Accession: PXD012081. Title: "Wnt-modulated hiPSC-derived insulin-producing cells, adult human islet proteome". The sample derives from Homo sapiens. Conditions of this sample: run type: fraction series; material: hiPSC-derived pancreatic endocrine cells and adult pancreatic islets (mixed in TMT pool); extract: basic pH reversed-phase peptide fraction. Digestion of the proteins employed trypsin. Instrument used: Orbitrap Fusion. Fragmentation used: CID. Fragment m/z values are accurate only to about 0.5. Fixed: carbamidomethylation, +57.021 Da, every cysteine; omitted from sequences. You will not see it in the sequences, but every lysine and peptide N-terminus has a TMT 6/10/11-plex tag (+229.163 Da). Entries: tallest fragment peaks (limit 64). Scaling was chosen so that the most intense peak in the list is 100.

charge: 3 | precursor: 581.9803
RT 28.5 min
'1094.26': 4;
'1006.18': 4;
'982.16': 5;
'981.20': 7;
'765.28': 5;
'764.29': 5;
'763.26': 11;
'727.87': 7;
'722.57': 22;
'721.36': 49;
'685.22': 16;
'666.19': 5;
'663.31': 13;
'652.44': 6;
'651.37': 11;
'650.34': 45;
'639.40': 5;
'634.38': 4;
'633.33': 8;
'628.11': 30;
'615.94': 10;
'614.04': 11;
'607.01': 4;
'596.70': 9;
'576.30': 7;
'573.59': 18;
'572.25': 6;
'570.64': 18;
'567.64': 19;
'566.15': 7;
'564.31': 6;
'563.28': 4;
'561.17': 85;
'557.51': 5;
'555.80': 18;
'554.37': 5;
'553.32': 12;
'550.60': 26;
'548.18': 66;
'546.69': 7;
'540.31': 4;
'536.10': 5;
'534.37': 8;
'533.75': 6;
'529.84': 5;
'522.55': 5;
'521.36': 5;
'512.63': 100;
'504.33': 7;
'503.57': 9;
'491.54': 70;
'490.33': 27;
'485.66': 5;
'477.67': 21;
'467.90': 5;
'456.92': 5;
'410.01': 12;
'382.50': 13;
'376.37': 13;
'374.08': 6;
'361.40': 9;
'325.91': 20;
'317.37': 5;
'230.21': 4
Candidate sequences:
1) HGEPAPYLCNK | 0.99
Formula: C72[13C]8H124N18[15N]2O21S | Theoretical neutral mass: 1742.9180 Da | Error: +0.6 ppm | Share of listed intensity explained: 51% | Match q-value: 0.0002 | Source protein: Protein-tyrosine sulfotransferase 1 (TPST1, O60507) | Order not fixed by the main ion series: H1-E3, P4-A5, L8-C9
Interpreted peaks: 376.37 = y1 | 490.33 = y2 | 382.50 = y4 2+ | 512.63 = y6 2+ | 596.70 = y8 2+ | 553.32 = b3 | 721.36 = b5 | 361.40 = b5 2+ | 410.01 = b6 2+ | 491.54 = b7 2+ | 628.11 = b9 2+ | 685.22 = b10 2+ | 325.91 = b4 2+ or y3 2+ | 548.18 = y7 2+ or b8 2+ | 650.34 = y3 or b4 | 554.37 = b3 13C